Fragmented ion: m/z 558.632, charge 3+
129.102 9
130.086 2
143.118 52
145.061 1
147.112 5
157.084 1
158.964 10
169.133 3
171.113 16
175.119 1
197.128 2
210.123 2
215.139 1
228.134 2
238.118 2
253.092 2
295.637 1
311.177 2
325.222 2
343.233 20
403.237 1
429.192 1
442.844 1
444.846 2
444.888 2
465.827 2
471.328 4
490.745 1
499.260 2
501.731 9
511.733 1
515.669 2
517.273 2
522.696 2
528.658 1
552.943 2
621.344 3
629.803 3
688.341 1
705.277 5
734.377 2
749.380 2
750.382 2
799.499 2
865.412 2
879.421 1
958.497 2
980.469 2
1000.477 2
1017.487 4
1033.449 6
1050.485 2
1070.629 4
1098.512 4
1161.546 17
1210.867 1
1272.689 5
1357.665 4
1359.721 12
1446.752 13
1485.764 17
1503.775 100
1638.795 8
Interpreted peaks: y1 at 147.11 | y3 at 343.23 | y4 at 471.33 | y8 at 799.50 | y10 at 1070.63 | y12 at 1272.69 | y13 at 1359.72 | y14 at 1446.75 | y15 at 1503.78 | b2 at 171.11 | b3 at 228.13 | b11 at 1033.45 | y1-H2O at 129.10 | y1-NH3 at 130.09 | y3-H2O at 325.22 | y15-H2O at 1485.76 | b3-H2O at 210.12 | b9-H2O^2 at 429.19 | a2 at 143.12 | internal GS at 145.06 | internal PV-CO at 169.13 | internal PV at 197.13
ID: GLGSSSDRDGTAVKPVK, confident
Share of listed intensity explained: 70%; Bonds covered: 10 of 16; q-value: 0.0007

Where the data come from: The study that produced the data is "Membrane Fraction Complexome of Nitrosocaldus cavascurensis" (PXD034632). Species sampled: Candidatus Nitrosocaldus cavascurensis. Recorded for this sample: material: cell membrane fraction; medium: freshwater medium with 1 mM ammonium chloride and 1 mM pyruvate; setting: bioreactor batch culture at 68 °C, pH 7.0; extract: n-dodecyl-beta-D-maltoside solubilized membrane proteins, blue-native PAGE gel bands. Digestion protease: trypsin. MS used: Q Exactive HF. The peak lists were processed by MaxQuant, which moves fragments of known charge to their 1+ m/z.